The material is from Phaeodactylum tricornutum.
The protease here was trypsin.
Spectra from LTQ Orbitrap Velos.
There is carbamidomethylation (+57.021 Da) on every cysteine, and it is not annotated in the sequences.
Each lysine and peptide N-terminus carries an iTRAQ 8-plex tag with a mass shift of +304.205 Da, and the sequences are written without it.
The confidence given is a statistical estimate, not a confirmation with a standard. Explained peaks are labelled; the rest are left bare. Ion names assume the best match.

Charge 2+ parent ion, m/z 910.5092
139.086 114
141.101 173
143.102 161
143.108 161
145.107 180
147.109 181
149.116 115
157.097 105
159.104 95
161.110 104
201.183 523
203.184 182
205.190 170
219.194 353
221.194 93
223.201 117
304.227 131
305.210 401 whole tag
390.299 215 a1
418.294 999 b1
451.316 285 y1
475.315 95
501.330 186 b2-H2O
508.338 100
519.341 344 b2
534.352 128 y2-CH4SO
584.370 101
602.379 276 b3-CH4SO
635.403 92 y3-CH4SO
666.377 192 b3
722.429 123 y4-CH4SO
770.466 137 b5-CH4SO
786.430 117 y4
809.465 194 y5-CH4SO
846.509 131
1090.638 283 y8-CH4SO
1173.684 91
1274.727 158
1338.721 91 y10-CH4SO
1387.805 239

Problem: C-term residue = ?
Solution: Lysine (K)

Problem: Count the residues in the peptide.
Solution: Residue count: 11.

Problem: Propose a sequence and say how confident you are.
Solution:
1. ITM(ox)PALSSTM(ox)K (99%)

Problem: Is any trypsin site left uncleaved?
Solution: No missed sites.

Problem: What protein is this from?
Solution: Lipoyl-binding domain-containing protein (PTTT1_LOCUS49698, A0A8J9T672), residues 46 to 56.

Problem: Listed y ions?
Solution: y1 and y4.